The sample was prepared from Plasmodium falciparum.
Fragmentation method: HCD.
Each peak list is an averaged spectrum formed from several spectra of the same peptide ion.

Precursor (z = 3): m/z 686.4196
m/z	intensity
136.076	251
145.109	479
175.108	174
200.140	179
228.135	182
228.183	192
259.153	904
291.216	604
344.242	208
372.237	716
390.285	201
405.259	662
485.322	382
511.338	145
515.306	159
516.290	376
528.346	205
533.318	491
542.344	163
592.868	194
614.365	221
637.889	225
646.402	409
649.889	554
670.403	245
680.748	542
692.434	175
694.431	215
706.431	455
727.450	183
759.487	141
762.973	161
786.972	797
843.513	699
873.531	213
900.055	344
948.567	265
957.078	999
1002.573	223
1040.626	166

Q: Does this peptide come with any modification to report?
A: Yes (an iTRAQ 4-plex tag on the N-terminus, an iTRAQ 4-plex tag on K7 and an iTRAQ 4-plex tag on K14).

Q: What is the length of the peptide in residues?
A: 14 residues long.

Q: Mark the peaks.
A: y1 +K[iTRAQ4plex] = 291.22; y2 +N = 405.26; y3 +Q = 533.32; y4 +I = 646.40; y5 +L = 759.49; y6 +N = 873.53; y7 +E = 1002.57; y8²⁺ +K[iTRAQ4plex] = 637.89; y9²⁺ +I = 694.43; y11²⁺ +GQ = 786.97; y12²⁺ +L = 843.51; y13²⁺ +I = 900.06; b1 +[iTRAQ4plex]-N = 259.15; b2 +I = 372.24; b3 +L = 485.32; b4 +G = 542.34; b5 +Q = 670.40; b7²⁺ +IK[iTRAQ4plex] = 528.35; b8²⁺ +E = 592.87; b9²⁺ +N = 649.89; b10²⁺ +L = 706.43; b11²⁺ +I = 762.97; y3-H2O = 515.31; y3-NH3 = 516.29; a2 = 344.24; parent-NH3³⁺ = 680.75; internal NL-CO = 200.14; internal NL = 228.14; whole tag = 145.11

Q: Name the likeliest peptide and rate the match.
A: [iTRAQ4plex]-NILGQIK[iTRAQ4plex]ENLIQNK[iTRAQ4plex], almost certain

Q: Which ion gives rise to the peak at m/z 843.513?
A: m/z: 843.513 | Ion: y12²⁺ | Description: the last 12 residues (LGQIKENLIQNK), charge 2+

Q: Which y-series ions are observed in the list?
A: y1, y2, y3, y4, y5, y6, y7, y8, y9, y11, y12 and y13.